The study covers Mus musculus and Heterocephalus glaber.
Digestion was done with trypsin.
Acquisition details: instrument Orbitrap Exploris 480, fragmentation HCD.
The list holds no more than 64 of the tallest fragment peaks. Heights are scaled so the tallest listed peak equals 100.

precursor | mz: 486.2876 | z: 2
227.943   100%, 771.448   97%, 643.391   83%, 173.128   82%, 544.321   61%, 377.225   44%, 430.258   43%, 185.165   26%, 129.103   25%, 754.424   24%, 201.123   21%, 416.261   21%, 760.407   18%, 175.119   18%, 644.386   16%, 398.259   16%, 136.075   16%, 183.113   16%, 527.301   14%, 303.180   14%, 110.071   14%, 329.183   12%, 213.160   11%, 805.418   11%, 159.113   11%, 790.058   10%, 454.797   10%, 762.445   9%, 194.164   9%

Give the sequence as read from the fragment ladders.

The precursor at m/z 486.2876, charge 2+, has a neutral mass of 970.561 Da.

y series | from C-terminus | start H2O + H+ (19.018):
y1 175.119: +156.101 = R
y2 303.180: +128.061 = Q
y3 416.261: +113.081 = L/I
y4 544.321: +128.060 = Q
y5 643.391: +99.070 = V
y6 771.448: +128.057 = Q
What is left from the last y ion to MH+: 200.12 = a gap (could be L/I + S, or T + V, in either order)

Here is the b series, read from the N-terminus and starting from a proton (1.007):
b2 201.123: +200.116 = a gap (could be L/I + S, or T + V, in either order)
b3 329.183: +128.060 = Q

Result: [gap 200.116]QVQLQR, incomplete where a mass is shown. I and L are not distinguished.

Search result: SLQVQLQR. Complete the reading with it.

Gap 200.116 -> SL (200.116)
Calculated mass 970.556 Da; observed 970.561 Da.

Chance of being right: 99%
Peak identities: a2 = 173.128 | y1 = 175.119 | b2-H2O = 183.113 | b2 = 201.123 | y2 = 303.180 | b3 = 329.183 | y3 = 416.261 | y4-NH3 = 527.301 | y4 = 544.321 | y5 = 643.391 | y6-NH3 = 754.424 | y6 = 771.448